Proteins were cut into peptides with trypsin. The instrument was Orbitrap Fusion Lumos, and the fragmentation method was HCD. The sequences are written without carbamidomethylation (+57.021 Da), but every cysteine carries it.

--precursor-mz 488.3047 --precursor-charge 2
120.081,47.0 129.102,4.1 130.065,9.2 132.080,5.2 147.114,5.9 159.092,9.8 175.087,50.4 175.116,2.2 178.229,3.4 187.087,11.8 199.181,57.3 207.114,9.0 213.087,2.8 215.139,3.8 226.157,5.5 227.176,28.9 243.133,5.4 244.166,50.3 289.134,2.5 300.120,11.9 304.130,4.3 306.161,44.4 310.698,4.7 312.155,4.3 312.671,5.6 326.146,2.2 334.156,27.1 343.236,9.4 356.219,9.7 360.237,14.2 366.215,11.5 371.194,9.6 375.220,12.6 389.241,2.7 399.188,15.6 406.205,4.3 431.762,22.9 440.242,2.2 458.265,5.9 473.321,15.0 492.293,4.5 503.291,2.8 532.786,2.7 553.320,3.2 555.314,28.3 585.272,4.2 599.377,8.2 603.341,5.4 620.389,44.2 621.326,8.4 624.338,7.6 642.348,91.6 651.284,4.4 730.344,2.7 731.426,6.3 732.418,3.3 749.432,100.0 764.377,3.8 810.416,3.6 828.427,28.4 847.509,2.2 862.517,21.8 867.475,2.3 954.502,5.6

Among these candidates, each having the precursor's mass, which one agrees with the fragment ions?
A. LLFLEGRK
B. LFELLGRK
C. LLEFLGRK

C fits best.

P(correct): 99%
Assigned peaks: {"147.114": "y1", "360.237": "y3", "473.321": "y4", "620.389": "y5", "310.698": "y5^2+", "749.432": "y6", "375.220": "y6^2+", "862.517": "y7", "431.762": "y7^2+", "227.176": "b2", "356.219": "b3", "503.291": "b4", "129.102": "y1-18", "731.426": "y6-18", "366.215": "y6-18^2+", "199.181": "a2", "215.139": "int(LE-28)", "243.133": "int(LE)", "120.081": "Imm-F"}
Likely co-fragmented peptide: FWSPDVPK, 2+, precursor 488.25. Ions: y2 244.166, b2 334.156, y3 343.236, y4 458.265, y5 555.314, y6 642.348, y7 828.427